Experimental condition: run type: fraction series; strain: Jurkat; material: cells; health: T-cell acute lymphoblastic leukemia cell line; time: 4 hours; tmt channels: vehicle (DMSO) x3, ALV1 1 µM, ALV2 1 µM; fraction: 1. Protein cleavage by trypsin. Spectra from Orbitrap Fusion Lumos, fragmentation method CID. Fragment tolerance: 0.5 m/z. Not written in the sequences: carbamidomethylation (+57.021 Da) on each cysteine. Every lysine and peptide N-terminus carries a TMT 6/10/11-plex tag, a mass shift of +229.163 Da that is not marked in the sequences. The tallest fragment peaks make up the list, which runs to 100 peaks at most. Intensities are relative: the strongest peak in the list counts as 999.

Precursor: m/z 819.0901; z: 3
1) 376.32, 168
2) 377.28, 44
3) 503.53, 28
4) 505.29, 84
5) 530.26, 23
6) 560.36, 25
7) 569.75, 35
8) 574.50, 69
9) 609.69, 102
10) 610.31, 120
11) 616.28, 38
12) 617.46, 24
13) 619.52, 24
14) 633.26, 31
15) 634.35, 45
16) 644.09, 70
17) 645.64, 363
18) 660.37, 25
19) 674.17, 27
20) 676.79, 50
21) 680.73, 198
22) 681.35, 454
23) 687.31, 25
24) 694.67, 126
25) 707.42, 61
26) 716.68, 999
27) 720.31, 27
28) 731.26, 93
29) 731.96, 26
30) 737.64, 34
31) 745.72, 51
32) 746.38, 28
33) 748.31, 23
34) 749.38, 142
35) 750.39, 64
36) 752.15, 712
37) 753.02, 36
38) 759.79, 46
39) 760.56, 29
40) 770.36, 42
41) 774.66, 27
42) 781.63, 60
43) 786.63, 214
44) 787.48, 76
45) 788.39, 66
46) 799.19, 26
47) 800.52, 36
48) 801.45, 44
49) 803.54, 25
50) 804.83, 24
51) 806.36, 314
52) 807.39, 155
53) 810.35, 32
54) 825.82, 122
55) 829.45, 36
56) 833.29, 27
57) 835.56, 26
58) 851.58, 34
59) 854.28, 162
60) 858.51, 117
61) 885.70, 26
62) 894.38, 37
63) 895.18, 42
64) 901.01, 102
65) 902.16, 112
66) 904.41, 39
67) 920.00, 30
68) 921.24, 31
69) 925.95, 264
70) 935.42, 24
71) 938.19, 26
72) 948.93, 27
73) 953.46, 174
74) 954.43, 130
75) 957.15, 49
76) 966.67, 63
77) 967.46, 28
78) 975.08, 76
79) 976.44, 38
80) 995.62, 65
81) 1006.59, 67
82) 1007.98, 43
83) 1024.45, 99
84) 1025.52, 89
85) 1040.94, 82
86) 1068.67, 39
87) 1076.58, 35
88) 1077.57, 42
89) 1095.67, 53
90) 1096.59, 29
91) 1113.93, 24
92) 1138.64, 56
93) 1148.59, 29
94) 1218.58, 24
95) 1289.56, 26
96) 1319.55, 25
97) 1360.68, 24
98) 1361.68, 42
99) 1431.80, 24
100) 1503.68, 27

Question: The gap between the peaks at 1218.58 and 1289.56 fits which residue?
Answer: A gap of 70.98 fits alanine (A), residue mass 71.04.

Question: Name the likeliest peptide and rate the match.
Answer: SCGVSLATAAAAAAAFGDEEK 0.99

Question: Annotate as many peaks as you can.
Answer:
y1 376.32
y1 13C 377.28
y2 505.29
b11++ 609.69
b4 633.26
y3 634.35
b12++ 645.64
b13++ 681.35
b14++ 716.68
b5 720.31
y4-H2O 731.26
y4 749.38
y4 13C 750.39
b15++ 752.15
y5 806.36
y5 13C 807.39
b16++ 825.82
b17++ 854.28
b7 904.41
y6-H2O 935.42
y6 953.46
y6 13C 954.43
y7 1024.45
b20++ 1040.94
b9 1076.58
y8 1095.67
y8 13C 1096.59
y9-H2O 1148.59
b11 1218.58
b12 1289.56
b13 1360.68
b14 1431.80

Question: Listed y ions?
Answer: y1, y2, y3, y4, y5, y6, y7 and y8.

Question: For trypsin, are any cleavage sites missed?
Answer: No.

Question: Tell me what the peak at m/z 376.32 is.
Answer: mz=376.32; ion=y1; description=the last residue (K), charge 1+

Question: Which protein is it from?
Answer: Lysine-specific demethylase 6A (KDM6A, O15550), residues 3 to 23.